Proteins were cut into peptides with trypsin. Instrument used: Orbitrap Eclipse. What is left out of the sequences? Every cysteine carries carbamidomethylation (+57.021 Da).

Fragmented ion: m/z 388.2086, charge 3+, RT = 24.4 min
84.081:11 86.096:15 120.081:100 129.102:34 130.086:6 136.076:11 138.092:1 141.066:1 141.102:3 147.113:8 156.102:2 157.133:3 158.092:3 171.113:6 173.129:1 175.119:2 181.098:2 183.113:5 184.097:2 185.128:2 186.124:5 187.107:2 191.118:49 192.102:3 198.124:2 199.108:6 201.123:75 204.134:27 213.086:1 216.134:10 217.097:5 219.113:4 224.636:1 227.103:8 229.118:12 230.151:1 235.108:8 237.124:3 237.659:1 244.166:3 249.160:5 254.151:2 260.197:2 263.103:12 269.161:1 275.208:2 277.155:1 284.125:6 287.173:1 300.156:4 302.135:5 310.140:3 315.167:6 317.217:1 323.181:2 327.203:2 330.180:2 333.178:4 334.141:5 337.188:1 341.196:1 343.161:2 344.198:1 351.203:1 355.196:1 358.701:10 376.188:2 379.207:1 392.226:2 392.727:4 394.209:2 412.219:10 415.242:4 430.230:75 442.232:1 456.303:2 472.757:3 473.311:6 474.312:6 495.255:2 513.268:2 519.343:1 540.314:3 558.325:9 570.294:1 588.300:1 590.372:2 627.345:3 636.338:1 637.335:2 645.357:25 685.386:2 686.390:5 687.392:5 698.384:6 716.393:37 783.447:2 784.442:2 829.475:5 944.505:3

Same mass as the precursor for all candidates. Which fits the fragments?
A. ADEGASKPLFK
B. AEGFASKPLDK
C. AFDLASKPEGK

AFDLASKPEGK (C). Matched b and y ions by option: 2 for A, 2 for B and 15 for C.

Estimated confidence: 0.99
Interpreted peaks: y1 +K = 147.11 | y2 +G = 204.13 | y3 +E = 333.18 | y4 +P = 430.23 | y5 +K = 558.33 | y6 +S = 645.36 | y6++ = 323.18 | y7 +A = 716.39 | y7++ = 358.70 | y8 +L = 829.48 | y8++ = 415.24 | y9 +D = 944.51 | y9++ = 472.76 | b2 +AF = 219.11 | b3 +D = 334.14 | y1-H2O = 129.10 | y1-NH3 = 130.09 | y2-H2O = 186.12 | y2-NH3 = 187.11 | y3-H2O = 315.17 | y4-H2O = 412.22 | y5-H2O = 540.31 | y6-H2O = 627.35 | y7-H2O = 698.38 | a2 = 191.12 | internal LA-CO = 157.13 | internal LA = 185.13 | internal SK-H2O = 198.12 | internal PE-CO = 199.11 | internal DL-CO = 201.12 | internal SK = 216.13 | internal PE = 227.10 | internal DL = 229.12 | internal FD-CO = 235.11 | internal FD = 263.10 | internal ASK-H2O = 269.16 | internal PEG = 284.13 | internal ASK = 287.17 | internal DLA = 300.16 | internal KPE-H2O = 337.19 | internal KPE = 355.20 | internal FDL = 376.19 | internal SKPE = 442.23 | immonium K-NH3 = 84.08 | immonium L/I = 86.10 | immonium F = 120.08